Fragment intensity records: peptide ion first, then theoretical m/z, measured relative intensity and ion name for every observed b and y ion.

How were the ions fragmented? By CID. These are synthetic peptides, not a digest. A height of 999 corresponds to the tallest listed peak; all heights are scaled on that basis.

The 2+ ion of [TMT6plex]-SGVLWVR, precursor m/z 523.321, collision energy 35
Masse 175.119 Int. 270 [y1]
Masse 274.187 Int. 50 [y2]
Masse 317.202 Int. 60 [b1]
Masse 374.224 Int. 40 [b2]
Masse 460.267 Int. 70 [y3]
Masse 473.292 Int. 280 [b3]
Masse 573.351 Int. 80 [y4]
Masse 586.376 Int. 889 [b4]
Masse 672.419 Int. 40 [y5]
Masse 729.441 Int. 190 [y6]
Masse 772.456 Int. 999 [b5]
Masse 871.524 Int. 500 [b6]

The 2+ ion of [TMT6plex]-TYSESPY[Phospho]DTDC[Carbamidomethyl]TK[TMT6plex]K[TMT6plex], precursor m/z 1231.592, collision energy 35
Masse 376.276 Int. 50 [y1]
Masse 494.281 Int. 90 [b2]
Masse 581.313 Int. 100 [b3]
Masse 710.356 Int. 470 [b4]
Masse 733.534 Int. 80 [y2]
Masse 784.875 Int. 10 [y8++]
Masse 797.388 Int. 440 [b5]
Masse 833.402 Int. 40 [y9++]
Masse 834.581 Int. 70 [y3]
Masse 876.918 Int. 50 [y10++]
Masse 894.441 Int. 30 [b6]
Masse 941.439 Int. 20 [y11++]
Masse 984.955 Int. 40 [y12++]
Masse 994.612 Int. 999 [y4]
Masse 1043.958 Int. 40 [b13++]
Masse 1066.487 Int. 70 [y13++]
Masse 1109.639 Int. 120 [y5]
Masse 1137.470 Int. 100 [b7]
Masse 1210.687 Int. 739 [y6]
Masse 1252.497 Int. 380 [b8]
Masse 1325.714 Int. 50 [y7]
Masse 1353.545 Int. 30 [b9]
Masse 1468.572 Int. 360 [b10]
Masse 1568.743 Int. 70 [y8]
Masse 1628.603 Int. 20 [b11]
Masse 1665.796 Int. 260 [y9]
Masse 1752.828 Int. 210 [y10]
Masse 1881.871 Int. 10 [y11]
Masse 1968.903 Int. 40 [y12]

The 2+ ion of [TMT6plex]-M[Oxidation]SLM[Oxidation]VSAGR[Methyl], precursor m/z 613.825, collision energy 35
Masse 189.135 Int. 250 [y1]
Masse 202.616 Int. 40 [y4++]
Masse 246.156 Int. 40 [y2]
Masse 317.193 Int. 100 [y3]
Masse 377.206 Int. 460 [b1]
Masse 404.225 Int. 280 [y4]
Masse 425.726 Int. 60 [y8++]
Masse 464.238 Int. 220 [b2]
Masse 503.294 Int. 350 [y5]
Masse 577.322 Int. 569 [b3]
Masse 650.329 Int. 260 [y6]
Masse 724.357 Int. 300 [b4]
Masse 763.413 Int. 190 [y7]
Masse 823.426 Int. 370 [b5]
Masse 850.445 Int. 999 [y8]
Masse 910.458 Int. 260 [b6]
Masse 981.495 Int. 180 [b7]
Masse 1038.516 Int. 649 [b8]